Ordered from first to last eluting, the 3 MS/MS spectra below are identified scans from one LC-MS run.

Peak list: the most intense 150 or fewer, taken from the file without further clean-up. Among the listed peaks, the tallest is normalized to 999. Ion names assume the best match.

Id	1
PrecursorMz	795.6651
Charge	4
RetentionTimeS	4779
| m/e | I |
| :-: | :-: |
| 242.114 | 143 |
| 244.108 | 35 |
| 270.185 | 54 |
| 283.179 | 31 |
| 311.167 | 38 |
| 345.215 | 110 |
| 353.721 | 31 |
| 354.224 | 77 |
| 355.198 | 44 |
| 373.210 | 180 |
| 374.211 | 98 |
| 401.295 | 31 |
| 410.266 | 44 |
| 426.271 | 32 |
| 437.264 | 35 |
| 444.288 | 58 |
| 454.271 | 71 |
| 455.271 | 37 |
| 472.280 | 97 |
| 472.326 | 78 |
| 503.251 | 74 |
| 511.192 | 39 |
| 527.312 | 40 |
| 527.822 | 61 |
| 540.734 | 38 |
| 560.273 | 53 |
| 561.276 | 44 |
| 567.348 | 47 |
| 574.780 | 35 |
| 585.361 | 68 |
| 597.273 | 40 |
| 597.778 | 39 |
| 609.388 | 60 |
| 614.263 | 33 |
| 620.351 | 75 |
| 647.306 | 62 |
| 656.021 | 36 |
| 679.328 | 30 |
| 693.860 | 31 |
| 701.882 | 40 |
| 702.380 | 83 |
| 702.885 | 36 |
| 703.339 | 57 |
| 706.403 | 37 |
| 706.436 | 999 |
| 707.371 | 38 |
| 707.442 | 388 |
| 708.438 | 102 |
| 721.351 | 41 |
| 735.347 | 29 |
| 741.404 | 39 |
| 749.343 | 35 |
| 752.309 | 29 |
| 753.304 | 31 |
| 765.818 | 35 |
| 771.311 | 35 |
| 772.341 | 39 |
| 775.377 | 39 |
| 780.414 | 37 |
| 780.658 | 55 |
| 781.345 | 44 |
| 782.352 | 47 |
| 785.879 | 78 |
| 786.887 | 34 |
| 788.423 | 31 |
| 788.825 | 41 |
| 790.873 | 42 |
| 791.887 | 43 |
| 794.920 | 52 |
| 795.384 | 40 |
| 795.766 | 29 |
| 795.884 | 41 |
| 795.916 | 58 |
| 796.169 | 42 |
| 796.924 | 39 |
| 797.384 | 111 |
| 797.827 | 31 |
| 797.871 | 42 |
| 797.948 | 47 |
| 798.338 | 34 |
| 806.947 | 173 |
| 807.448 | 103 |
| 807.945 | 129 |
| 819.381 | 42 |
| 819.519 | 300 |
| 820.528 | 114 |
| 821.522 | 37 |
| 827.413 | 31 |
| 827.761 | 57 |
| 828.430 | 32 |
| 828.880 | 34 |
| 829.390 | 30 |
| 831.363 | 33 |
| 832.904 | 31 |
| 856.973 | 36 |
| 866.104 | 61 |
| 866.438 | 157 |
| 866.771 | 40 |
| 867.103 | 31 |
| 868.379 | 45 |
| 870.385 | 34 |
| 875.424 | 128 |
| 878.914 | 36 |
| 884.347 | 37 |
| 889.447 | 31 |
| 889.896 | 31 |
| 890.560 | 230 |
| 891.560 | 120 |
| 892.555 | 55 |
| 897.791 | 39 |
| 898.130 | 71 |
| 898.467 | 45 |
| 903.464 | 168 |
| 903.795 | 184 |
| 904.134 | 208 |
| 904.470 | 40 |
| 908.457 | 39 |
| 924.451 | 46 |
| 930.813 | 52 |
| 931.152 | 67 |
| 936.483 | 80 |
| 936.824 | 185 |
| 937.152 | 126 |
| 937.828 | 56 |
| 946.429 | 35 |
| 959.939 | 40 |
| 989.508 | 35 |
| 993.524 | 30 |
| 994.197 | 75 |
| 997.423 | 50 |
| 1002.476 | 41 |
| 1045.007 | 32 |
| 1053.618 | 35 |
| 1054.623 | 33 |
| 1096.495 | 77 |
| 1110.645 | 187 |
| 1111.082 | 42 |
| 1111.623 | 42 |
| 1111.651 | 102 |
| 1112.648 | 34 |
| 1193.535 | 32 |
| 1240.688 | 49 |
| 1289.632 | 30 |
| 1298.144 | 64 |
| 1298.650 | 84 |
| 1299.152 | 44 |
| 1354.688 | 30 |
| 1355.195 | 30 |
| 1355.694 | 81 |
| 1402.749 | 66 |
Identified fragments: y(3) (401.295) | y(4) (472.326) | y(5) (609.388) | y(6) (706.436) | y(6)^2 (353.721) | y(7) (819.519) | y(7)^2 (410.266) | y(8) (890.560) | y(9) (1053.618) | y(9)^2 (527.312) | y(10) (1110.645) | y(11)^2 (620.351) | y(12) (1402.749) | y(12)^2 (701.882) | y(14)^2 (806.947) | y(20)^2 (1111.082) | y(23)^3 (827.413) | y(24)^2 (1298.144) | y(25)^3 (903.464) | y(26)^3 (936.483) | b(4) (373.210) | b(5) (472.280) | b(6) (585.361) | b(17)^2 (832.904) | b(18)^2 (889.447) | b(26)^2 (1354.688) | y(6)-NH3^2 (345.215) | y(8)-NH3^2 (437.264) | y(14)-H2O^2 (797.948) | y(24)-NH3^2 (1289.632) | b(3)-H2O (242.114) | b(4)-H2O (355.198) | b(5)-H2O (454.271) | b(6)-H2O (567.348) | b(16)-H2O^2 (775.377) | int. PIY (374.211) | int. PIYE (503.251) | int. PIYEG (560.273) | b(5)-H2O isotope (455.271) | y(6) isotope (707.442) | y(14)^2 isotope (807.448) | y(14)^2 2nd isotope (807.945) | y(7) isotope (820.528) | y(8) isotope (891.560) | y(25)^3 isotope (903.795) | y(25)^3 2nd isotope (904.134) | y(25)^3 3rd isotope (904.470) | y(26)^3 isotope (936.824) | y(26)^3 2nd isotope (937.152) | y(9) isotope (1054.623) | y(10) isotope (1111.651) | y(10) 2nd isotope (1112.648) | y(24)^2 isotope (1298.650) | y(24)^2 2nd isotope (1299.152) | b(26)^2 isotope (1355.195) | b(26)^2 2nd isotope (1355.694)
Candidate peptides:
  TTGIVLDSGDGVTHDVPIYEGYALPHAILR: 0.99
Calculated monoisotopic mass: 3178.6299 Da; Error: +0.4 ppm; Cleavages seen: 17 of 29; Measured neutral mass: 3178.631 Da

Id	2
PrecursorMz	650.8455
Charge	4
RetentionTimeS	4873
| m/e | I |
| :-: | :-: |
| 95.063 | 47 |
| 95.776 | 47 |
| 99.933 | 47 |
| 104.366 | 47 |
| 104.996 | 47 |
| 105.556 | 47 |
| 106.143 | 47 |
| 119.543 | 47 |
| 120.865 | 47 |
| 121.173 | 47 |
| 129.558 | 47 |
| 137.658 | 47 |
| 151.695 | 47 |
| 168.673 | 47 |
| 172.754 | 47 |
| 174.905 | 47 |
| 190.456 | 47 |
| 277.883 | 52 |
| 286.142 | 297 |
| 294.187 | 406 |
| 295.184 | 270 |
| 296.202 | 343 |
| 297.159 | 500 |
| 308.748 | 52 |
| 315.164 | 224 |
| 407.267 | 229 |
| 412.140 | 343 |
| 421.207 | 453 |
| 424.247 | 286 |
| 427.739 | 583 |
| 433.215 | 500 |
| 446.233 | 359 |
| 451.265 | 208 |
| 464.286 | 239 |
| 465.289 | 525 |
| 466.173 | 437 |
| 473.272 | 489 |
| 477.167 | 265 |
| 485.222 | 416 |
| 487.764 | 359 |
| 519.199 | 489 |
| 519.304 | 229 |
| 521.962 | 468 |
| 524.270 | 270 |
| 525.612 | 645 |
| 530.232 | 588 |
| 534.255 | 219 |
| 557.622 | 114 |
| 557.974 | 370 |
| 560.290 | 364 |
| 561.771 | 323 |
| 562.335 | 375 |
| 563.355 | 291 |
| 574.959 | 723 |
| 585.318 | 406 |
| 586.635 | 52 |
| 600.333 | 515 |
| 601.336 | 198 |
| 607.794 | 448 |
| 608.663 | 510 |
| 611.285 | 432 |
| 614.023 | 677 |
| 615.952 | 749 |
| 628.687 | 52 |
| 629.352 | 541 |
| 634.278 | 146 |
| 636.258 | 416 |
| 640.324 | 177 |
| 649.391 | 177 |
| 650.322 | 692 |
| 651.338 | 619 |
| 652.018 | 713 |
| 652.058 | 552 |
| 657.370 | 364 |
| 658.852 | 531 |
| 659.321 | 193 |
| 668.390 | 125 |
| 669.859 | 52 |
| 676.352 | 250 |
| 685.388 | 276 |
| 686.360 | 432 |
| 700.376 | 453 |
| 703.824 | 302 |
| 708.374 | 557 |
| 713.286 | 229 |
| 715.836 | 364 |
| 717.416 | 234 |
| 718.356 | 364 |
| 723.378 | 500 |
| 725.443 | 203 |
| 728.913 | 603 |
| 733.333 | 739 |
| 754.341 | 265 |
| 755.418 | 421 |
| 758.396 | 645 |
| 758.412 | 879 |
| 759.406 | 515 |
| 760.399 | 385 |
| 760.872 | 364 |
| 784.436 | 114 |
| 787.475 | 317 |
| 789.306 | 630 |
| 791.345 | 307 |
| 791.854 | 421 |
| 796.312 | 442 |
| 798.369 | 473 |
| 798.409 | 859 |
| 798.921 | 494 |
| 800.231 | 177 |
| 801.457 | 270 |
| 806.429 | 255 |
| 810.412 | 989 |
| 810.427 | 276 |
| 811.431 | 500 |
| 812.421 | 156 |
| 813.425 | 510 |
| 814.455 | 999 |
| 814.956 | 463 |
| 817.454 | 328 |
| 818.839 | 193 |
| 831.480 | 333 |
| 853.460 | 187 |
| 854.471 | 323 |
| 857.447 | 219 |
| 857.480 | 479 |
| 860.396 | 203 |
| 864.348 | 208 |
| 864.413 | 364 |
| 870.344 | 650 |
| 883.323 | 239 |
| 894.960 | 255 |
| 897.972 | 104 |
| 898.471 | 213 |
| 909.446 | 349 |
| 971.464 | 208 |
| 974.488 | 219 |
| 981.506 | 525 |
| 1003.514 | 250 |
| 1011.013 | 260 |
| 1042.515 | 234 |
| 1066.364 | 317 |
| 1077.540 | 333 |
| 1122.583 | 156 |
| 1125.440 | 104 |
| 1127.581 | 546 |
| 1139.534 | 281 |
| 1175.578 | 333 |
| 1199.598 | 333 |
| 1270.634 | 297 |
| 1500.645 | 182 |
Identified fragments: y(2) (294.187) | y(3) (407.267) | y(4) (464.286) | y(5) (563.355) | y(6) (723.378) | y(7) (810.412) | y(10) (1175.578) | b(5) (600.333) | b(6) (657.370) | b(7) (758.412) | b(8) (857.480) | b(16)^2 (814.455) | y(11)-H2O^2 (607.794) | b(6)-NH3 (640.324) | b(15)-NH3^2 (755.418) | b(19)-NH3^2 (1011.013) | b(5) isotope (601.336) | b(16)^2 isotope (814.956)
Candidate peptides:
  KKEDVGTVIGIDLGTTYSC[+57.0215]VGIFK: 0.90
Calculated monoisotopic mass: 2599.3567 Da; Error: -1.5 ppm; Cleavages seen: 12 of 23; Measured neutral mass: 2599.353 Da

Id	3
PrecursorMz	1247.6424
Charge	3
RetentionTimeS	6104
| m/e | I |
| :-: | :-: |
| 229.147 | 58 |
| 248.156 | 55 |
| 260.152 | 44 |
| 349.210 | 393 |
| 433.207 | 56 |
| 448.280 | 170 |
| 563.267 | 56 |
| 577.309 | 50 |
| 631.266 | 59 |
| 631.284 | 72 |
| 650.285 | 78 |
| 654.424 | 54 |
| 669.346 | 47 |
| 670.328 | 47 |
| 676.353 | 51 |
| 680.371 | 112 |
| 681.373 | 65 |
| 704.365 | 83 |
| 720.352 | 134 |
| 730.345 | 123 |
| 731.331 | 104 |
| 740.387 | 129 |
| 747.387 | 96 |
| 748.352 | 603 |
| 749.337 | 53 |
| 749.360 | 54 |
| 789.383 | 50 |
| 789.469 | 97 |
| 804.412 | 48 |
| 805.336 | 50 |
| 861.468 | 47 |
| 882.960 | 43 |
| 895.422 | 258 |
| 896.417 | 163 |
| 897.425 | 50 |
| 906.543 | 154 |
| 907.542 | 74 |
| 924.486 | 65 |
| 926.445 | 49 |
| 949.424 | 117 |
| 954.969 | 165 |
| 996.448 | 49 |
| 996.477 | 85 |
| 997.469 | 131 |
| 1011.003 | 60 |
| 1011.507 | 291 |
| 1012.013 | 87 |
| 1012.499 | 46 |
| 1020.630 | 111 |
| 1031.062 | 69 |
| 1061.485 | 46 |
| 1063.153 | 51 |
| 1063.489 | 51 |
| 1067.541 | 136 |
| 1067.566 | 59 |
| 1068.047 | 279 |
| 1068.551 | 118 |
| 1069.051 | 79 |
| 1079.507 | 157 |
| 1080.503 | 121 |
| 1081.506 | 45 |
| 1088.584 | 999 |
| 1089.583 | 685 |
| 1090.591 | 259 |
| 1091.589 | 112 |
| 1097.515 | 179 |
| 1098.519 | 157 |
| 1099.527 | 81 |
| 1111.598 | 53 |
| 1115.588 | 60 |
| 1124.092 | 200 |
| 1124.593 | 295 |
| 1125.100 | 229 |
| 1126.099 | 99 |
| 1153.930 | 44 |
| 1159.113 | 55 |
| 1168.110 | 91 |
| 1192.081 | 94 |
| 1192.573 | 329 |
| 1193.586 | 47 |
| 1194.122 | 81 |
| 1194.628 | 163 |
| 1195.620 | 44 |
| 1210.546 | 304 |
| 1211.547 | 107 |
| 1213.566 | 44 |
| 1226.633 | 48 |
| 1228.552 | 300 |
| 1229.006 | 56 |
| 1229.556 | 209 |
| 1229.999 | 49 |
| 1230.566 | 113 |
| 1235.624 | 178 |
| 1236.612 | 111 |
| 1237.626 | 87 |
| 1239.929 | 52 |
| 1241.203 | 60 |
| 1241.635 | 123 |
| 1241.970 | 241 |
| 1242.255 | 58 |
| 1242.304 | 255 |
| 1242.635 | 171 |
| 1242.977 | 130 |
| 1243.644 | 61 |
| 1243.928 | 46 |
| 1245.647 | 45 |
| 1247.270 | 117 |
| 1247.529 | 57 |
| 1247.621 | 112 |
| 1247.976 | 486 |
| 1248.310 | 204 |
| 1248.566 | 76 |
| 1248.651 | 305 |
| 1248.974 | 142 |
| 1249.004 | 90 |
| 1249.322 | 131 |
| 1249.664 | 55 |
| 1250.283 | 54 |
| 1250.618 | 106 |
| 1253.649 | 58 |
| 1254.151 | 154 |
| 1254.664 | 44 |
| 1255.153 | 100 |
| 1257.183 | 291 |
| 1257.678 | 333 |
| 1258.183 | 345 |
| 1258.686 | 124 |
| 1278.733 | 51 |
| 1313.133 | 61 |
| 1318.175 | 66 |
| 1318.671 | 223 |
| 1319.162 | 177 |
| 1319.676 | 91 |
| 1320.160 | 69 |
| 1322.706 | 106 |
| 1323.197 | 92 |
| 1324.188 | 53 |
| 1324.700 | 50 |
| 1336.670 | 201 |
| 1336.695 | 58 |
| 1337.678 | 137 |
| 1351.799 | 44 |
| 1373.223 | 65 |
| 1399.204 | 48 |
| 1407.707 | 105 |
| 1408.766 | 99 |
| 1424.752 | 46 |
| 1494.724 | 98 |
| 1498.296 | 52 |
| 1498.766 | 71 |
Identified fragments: y(2) (248.156) | y(3) (349.210) | y(4) (448.280) | y(5) (577.309) | y(7) (789.469) | y(10) (1088.584) | y(11) (1235.624) | y(12) (1336.670) | y(13) (1407.707) | y(13)^2 (704.365) | y(14) (1494.724) | y(15)^2 (804.412) | y(19)^2 (1031.062) | y(23)^2 (1257.183) | y(24)^2 (1322.706) | y(25)^2 (1373.223) | b(6) (748.352) | b(7) (895.422) | b(8) (996.477) | b(9) (1097.515) | b(10) (1228.552) | y(12)-H2O (1318.671) | b(5)-H2O (631.266) | b(6)-H2O (730.345) | b(6)-NH3 (731.331) | b(9)-H2O (1079.507) | b(10)-H2O (1210.546) | a(6) (720.352) | prec-H2O^3 (1241.635) | int. PQNIQV (680.371) | int. PQNIQV isotope (681.373) | b(6) isotope (749.360) | b(7) isotope (896.417) | b(7) 2nd isotope (897.425) | b(9)-H2O isotope (1080.503) | b(9)-H2O 2nd isotope (1081.506) | y(10) isotope (1089.583) | y(10) 2nd isotope (1090.591) | y(10) 3rd isotope (1091.589) | b(9) isotope (1098.519) | b(9) 2nd isotope (1099.527) | b(10)-H2O isotope (1211.547) | b(10) isotope (1229.556) | b(10) 2nd isotope (1230.566) | prec-H2O^3 isotope (1241.970) | prec-H2O^3 2nd isotope (1242.304) | prec-H2O^3 3rd isotope (1242.635) | y(23)^2 isotope (1257.678) | y(23)^2 2nd isotope (1258.183) | y(23)^2 3rd isotope (1258.686) | y(12)-H2O isotope (1319.676) | y(24)^2 isotope (1323.197) | y(12) isotope (1337.678)
Candidate peptides:
  EQIYDVFTTMPQNIQVILLSATM[+15.9949]PSDVLEVTTK: 0.99
Calculated monoisotopic mass: 3739.8940 Da; Error: +3.0 ppm; Cleavages seen: 17 of 32; Measured neutral mass: 3739.905 Da

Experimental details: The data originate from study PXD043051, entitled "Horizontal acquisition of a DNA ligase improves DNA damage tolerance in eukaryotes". Sampled organism(s): Adineta vaga. Experimental condition: material: whole animal soluble protein extract. Proteins were subjected to digestion with trypsin. Run on timsTOF Pro.